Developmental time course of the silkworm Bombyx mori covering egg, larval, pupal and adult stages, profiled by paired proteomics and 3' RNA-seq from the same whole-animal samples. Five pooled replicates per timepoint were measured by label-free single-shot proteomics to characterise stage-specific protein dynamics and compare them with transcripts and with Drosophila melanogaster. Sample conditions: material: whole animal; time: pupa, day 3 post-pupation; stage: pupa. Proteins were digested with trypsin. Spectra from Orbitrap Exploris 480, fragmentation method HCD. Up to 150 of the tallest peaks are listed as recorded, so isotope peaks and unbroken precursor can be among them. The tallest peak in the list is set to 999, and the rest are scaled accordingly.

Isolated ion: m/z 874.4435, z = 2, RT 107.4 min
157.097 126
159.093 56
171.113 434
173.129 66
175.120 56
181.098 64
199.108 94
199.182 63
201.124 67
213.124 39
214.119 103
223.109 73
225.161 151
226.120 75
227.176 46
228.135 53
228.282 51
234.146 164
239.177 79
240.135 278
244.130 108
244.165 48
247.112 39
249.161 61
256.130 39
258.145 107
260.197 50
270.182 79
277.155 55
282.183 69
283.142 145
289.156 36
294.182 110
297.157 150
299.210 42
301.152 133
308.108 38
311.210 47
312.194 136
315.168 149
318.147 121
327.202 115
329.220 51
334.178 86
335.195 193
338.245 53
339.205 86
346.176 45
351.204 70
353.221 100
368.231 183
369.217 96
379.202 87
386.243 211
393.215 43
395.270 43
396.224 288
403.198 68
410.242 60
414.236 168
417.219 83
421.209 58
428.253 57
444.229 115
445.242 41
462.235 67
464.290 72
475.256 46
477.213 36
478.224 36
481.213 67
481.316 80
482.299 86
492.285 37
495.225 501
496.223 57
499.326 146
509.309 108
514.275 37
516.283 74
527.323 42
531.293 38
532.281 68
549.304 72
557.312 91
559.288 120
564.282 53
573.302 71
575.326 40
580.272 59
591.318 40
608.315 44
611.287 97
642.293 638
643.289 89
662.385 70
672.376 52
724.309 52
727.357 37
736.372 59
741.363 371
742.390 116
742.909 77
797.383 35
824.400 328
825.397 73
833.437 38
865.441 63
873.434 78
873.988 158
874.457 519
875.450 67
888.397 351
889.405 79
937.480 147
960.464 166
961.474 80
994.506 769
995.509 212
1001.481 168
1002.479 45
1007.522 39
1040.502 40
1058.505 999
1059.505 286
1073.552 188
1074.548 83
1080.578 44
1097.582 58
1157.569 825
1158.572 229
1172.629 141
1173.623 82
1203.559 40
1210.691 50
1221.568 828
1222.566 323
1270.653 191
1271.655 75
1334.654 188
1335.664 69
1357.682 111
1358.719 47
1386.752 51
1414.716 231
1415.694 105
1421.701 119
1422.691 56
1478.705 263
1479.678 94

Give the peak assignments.
mz,ion
1058.51,y9
1221.57,y10
1157.57,y10-CH4SO
994.51,y9-CH4SO
642.29,y5
495.23,y4
171.11,b2
741.36,y6
888.40,y7
824.40,y7-CH4SO
1222.57,y10 13C
396.22,b5-H2O
1059.51,y9 13C
240.14,GSL-H2O internal
1478.71,y13
1414.72,y13-CH4SO
1158.57,y10-CH4SO 13C
995.51,y9-CH4SO 13C
386.24,a5
335.20,y3
1270.65,y11-CH4SO
1334.65,y11
414.24,b5
1001.48,y8
234.15,y2
937.48,y8-CH4SO
499.33,a6
301.15,GVGS internal
157.10,GV internal
318.15,GLM[Oxidation] internal
327.20,b4
1357.68,y12-CH4SO
244.13,VGS internal
509.31,b6-H2O
258.15,GSL internal
214.12,GVG internal
611.29,y10++
334.18,LYG internal
417.22,GLM[Oxidation]V internal
270.18,b3
889.41,y7 13C
226.12,VGS-H2O internal
1271.66,y11-CH4SO 13C
825.40,y7-CH4SO 13C
1335.66,y11 13C
201.12,SL internal
481.21,YGLM[Oxidation] internal
173.13,SL-CO internal
865.44,precursor-H2O++
249.16,LY-CO internal
421.21,GSLY internal
277.16,LY internal
672.38,b7-H2O
1002.48,y8 13C
299.21,a4
527.32,b6
1040.50,y9-H2O
1203.56,y10-H2O
247.11,M[Oxidation]V internal
1007.52,b10
308.11,FC[Carbamidomethyl] internal
477.21,y4-H2O

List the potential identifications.
IGVGSLYGLM[Oxidation]VFC[Carbamidomethyl]TSK 0.99

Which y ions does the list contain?
y2, y3, y4, y5, y6, y7, y8, y9, y10, y11 and y13.